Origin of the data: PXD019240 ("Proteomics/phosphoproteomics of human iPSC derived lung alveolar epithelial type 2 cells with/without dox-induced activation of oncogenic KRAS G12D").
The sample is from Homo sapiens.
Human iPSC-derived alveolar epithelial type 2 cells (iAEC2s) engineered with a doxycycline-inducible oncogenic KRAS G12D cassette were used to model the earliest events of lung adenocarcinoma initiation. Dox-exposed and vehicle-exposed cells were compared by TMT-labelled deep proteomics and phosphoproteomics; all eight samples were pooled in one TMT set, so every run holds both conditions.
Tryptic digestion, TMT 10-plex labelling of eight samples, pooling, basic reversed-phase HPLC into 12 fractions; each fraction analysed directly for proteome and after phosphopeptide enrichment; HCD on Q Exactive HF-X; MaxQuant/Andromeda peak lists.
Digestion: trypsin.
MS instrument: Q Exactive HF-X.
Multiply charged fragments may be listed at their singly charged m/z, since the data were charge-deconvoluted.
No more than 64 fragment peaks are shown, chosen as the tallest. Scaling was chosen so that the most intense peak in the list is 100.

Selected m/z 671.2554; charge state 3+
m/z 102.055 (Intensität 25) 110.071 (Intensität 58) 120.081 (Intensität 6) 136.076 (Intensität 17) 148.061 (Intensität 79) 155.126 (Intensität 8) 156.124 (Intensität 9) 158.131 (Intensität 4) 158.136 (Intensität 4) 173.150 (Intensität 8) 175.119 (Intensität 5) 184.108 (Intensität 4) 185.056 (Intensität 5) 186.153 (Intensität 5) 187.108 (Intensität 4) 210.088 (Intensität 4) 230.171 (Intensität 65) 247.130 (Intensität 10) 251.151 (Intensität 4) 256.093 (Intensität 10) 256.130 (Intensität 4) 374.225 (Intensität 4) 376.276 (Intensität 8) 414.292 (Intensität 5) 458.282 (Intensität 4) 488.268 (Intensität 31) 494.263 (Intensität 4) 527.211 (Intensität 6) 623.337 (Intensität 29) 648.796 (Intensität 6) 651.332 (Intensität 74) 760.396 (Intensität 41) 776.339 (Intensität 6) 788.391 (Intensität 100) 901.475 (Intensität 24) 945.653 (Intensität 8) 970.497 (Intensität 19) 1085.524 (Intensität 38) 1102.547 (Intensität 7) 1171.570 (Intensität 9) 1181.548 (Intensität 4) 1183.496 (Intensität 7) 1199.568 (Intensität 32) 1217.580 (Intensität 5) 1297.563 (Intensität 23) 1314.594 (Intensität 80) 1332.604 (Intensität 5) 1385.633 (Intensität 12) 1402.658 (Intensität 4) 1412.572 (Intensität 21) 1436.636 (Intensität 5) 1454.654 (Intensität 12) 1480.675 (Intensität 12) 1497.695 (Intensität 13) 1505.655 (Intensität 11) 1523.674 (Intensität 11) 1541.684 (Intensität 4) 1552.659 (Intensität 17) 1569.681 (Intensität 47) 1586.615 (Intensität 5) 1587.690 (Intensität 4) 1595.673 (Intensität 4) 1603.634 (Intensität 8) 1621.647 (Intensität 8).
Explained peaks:
102.06 imm. E
110.07 imm. H
136.08 imm. Y
148.06 y1
230.17 whole tag
247.13 y2
251.15 int(HL)
374.23 b2
488.27 b3
623.34 a4
651.33 b4
760.40 a5
788.39 b5
901.48 b6
970.50 b7-H3PO4
1085.52 b8-H3PO4
1183.50 b8
1199.57 b9-H3PO4
1314.59 b10-H3PO4
1385.63 b11-H3PO4
1412.57 b10
First choice: [TMT6plex]-GSNYHLS[Phospho]DNDAS[Phospho]DVE
Est. probability: 99%
PTMs: a TMT 6/10/11-plex tag on the N-terminus, phosphorylation on S7 and phosphorylation on S12; Precursor error: -0.2 ppm; Share of listed intensity explained: 69%; Bonds covered: 9 of 14; Protein match: Proton myo-inositol cotransporter (SLC2A13, Q96QE2); Protein's organism: Homo sapiens; Neutral mass: 2010.744 Da